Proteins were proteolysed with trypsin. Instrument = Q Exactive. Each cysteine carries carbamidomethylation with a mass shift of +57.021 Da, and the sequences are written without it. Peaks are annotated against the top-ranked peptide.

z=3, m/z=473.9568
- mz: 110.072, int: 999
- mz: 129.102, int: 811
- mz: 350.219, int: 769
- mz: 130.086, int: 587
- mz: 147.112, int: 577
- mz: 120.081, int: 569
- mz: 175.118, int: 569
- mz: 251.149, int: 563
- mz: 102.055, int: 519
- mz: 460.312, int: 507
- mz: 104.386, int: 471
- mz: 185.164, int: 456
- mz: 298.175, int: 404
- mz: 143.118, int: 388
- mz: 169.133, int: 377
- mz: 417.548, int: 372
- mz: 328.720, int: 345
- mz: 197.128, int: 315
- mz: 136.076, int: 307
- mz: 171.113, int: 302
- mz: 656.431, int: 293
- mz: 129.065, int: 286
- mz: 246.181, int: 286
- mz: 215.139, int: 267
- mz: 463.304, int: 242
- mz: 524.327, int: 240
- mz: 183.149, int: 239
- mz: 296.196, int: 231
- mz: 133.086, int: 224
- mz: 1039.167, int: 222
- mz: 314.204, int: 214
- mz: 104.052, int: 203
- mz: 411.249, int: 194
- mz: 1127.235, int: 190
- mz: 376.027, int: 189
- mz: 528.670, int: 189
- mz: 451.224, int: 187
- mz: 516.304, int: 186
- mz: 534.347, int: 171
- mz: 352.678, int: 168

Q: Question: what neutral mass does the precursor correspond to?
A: 1418.849 Da, from (m/z − 1.00728) × 3.

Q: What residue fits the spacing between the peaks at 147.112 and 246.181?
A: The difference is 99.069, which corresponds to valine (V), residue mass 99.068.

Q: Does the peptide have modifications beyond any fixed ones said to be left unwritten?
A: Modifications to report: none.

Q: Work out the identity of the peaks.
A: y1+ 147.112; y2+ 246.181; y4+ 460.312; y6+ 656.431; y6++ 328.720; b3+ 350.219; b4+ 463.304; y1-H2O+ 129.102; y1-NH3+ 130.086; a2+ 185.164; TPV internal 298.175; E immonium 102.055; H immonium 110.072

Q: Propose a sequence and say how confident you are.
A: VLHLAETPVTLVK (very high)